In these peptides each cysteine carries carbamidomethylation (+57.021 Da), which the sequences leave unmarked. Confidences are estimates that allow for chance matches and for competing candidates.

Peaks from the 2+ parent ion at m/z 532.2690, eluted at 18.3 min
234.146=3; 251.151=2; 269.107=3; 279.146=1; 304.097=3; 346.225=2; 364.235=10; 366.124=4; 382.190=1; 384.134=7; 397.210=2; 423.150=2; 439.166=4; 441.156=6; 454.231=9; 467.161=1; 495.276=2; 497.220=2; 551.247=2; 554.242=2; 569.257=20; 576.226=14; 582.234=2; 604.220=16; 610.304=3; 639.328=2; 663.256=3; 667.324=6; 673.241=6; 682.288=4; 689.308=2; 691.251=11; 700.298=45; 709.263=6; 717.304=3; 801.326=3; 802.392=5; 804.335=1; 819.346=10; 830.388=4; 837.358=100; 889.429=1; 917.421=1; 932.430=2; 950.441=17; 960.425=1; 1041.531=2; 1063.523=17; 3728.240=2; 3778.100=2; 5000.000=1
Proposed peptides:
- IIHMDGYSK [almost certain, 99%]
Chemical formula: C47H74N12O14S; Precursor error: +6.2 ppm; Explained intensity: 78%; Cleavages seen: 8 of 8; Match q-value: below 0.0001; Order taken from the database: none
Peak labels: 234.146: y2, 251.151: internal-IH, 269.107: internal-HM, 304.097: internal-MDG, 346.225: b3-H2O, 364.235: b3, 382.190: internal-IHM, 384.134: internal-HMD, 397.210: y3, 423.150: internal-DGYS, 441.156: internal-HMDG, 454.231: y4, 467.161: internal-MDGY, 495.276: b4, 497.220: internal-IHMD, 551.247: y5-H2O, 569.257: y5, 610.304: b5, 639.328: a6, 667.324: b6, 682.288: y6-H2O, 700.298: y6, 802.392: a7, 819.346: y7-H2O, 830.388: b7, 837.358: y7, 889.429: a8, 917.421: b8, 932.430: y8-H2O, 950.441: y8, 1063.523: p

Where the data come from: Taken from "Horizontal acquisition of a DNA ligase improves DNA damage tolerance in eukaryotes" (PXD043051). Origin (species): Adineta vaga. Conditions of this sample: material: whole animal soluble protein extract. Peptides were produced with trypsin as the protease. Data were collected on timsTOF Pro.